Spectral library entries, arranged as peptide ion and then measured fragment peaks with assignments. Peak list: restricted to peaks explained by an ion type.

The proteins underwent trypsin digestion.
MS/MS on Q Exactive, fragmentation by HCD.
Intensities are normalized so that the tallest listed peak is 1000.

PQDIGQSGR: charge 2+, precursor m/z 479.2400
{70.066, 1000} = immonium P
{84.045, 57} = immonium Q-NH3
{86.097, 153} = immonium L/I
{101.071, 110} = immonium Q
{112.086, 42} = immonium R-NH3
{158.092, 45} = y1-NH3+
{175.118, 138} = y1+
{198.123, 150} = a2+
{226.118, 373} = b2+
{319.170, 78} = y3+
{341.144, 252} = b3+
{421.707, 124} = y8-H2O++
{447.227, 69} = y4+
{470.725, 184} = prec-NH3++
{504.249, 301} = y5+
{617.333, 235} = y6+
{732.360, 639} = y7+
{843.388, 100} = y8-NH3+
{860.419, 208} = y8+
ID confidence: 99%

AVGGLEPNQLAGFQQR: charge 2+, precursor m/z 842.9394
{120.080, 191} = immonium F
{143.117, 114} = a2+
{171.112, 131} = b2+
{175.118, 407} = y1+
{228.133, 193} = b3+
{242.149, 111} = int. LAG
{285.154, 97} = b4+
{357.174, 82} = int. GGLE
{431.234, 93} = y3+
{527.280, 128} = b6+
{579.801, 200} = y10++
{635.323, 266} = y5+
{706.361, 258} = y6+
{819.449, 133} = y7+
{833.932, 202} = prec-H2O++
{1141.578, 90} = y10-NH3+
{1158.595, 1000} = y10+
{1287.633, 184} = y11+
ID confidence: 99%

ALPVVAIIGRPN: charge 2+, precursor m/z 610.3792
{86.097, 1000} = immonium L/I
{143.117, 113} = int. VA-CO
{157.133, 199} = a2+
{169.133, 445} = int. PV-CO
{171.112, 95} = int. VA
{183.148, 49} = int. LP-CO
{185.128, 116} = b2+
{197.128, 507} = int. PV
{211.143, 48} = int. LP
{213.086, 43} = y2-NH3+
{230.112, 193} = y2+
{282.180, 104} = b3+
{296.195, 232} = int. PVV
{367.232, 251} = int. PVVA
{381.247, 60} = b4+
{386.211, 58} = y3+
{443.234, 285} = y4+
{480.317, 146} = b5+
{518.319, 144} = y10++
{551.355, 87} = b6+
{556.318, 285} = y5+
{669.403, 246} = y6+
{740.440, 362} = y7+
{839.506, 352} = y8+
{938.577, 45} = y9+
{990.647, 58} = b10+
{1035.628, 109} = y10+
ID confidence: 99%

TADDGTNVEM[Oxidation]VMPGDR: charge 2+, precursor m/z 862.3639
{173.091, 89} = b2+
{175.118, 112} = y1+
{214.117, 127} = int. NV
{288.116, 56} = b3+
{347.167, 44} = y3+
{403.142, 40} = b4+
{427.190, 25} = y4-NH3+
{444.218, 1000} = y4+
{543.202, 41} = b6-H2O+
{575.258, 305} = y5+
{657.242, 41} = b7-H2O+
{658.228, 32} = b7-NH3+
{674.326, 106} = y6+
{774.324, 64} = b8+
{821.361, 135} = y7+
{886.409, 109} = y8-CH4SO+
{950.402, 305} = y8+
{985.467, 31} = y9-CH4SO+
{1049.468, 89} = y9+
{1099.509, 45} = y10-CH4SO+
{1131.454, 33} = b11-H2O+
{1163.513, 110} = y10+
{1264.551, 43} = y11+
{1321.580, 65} = y12+
{1436.609, 36} = y13+
{1551.645, 38} = y14+
ID confidence: 99%

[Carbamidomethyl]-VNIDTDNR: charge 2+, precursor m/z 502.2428
{72.081, 225} = immonium V
{74.060, 39} = immonium T
{86.097, 834} = immonium L/I
{129.102, 1000} = a1+
{158.091, 41} = y1-NH3+
{175.118, 139} = y1+
{271.139, 210} = b2+
{289.160, 183} = y2+
{493.728, 35} = prec-NH3++
{505.234, 140} = y4+
{620.261, 211} = y5+
{733.342, 195} = y6+
{830.356, 57} = y7-NH3+
{847.385, 192} = y7+
ID confidence: 90%

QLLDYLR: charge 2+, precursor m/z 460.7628
{86.097, 1000} = immonium L/I
{101.071, 108} = a1+
{136.075, 20} = immonium Y
{175.118, 83} = y1+
{199.179, 210} = int. LL-CO
{227.175, 57} = int. LL
{242.149, 195} = b2+
{327.238, 10} = a3+
{342.200, 32} = int. LLD
{451.263, 135} = y3+
{451.756, 22} = prec-H2O++
{549.261, 11} = y4-NH3+
{566.290, 464} = y4+
{679.372, 333} = y5+
{792.457, 83} = y6+
ID confidence: 90%